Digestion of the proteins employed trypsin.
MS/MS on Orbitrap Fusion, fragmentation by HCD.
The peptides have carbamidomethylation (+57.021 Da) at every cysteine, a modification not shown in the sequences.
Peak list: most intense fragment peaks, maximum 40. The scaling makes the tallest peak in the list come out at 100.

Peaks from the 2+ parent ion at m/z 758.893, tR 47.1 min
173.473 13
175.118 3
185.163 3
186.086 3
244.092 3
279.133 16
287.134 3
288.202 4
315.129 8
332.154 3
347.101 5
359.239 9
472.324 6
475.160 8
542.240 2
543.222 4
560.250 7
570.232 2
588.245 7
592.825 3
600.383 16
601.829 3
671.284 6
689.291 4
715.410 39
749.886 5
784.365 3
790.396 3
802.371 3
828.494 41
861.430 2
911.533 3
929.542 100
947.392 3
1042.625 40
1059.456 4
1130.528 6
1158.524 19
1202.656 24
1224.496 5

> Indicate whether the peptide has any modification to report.
No, none.

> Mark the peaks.
175.118,y1+
288.202,y2+
359.239,y3+
472.324,y4+
600.383,y5+
715.410,y6+
828.494,y7+
929.542,y8+
1042.625,y9+
1202.656,y10+
601.829,y10++
186.086,b3+
315.129,b4+
475.160,b5+
588.245,b6+
689.291,b7+
802.371,b8+
911.533,y8-H2O+
592.825,y10-H2O++
570.232,b6-H2O+
671.284,b7-H2O+
784.365,b8-H2O+
287.134,a4+
560.250,a6+
749.886,parent-H2O++
244.092,internal DQ
347.101,internal GEC

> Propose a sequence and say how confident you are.
AGGECLTLDQLALR
Reliability: high, 99%
Could also be: none in contention

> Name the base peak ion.
That's y8+ at m/z 929.542, in other words the last 8 residues (TLDQLALR), charge 1+.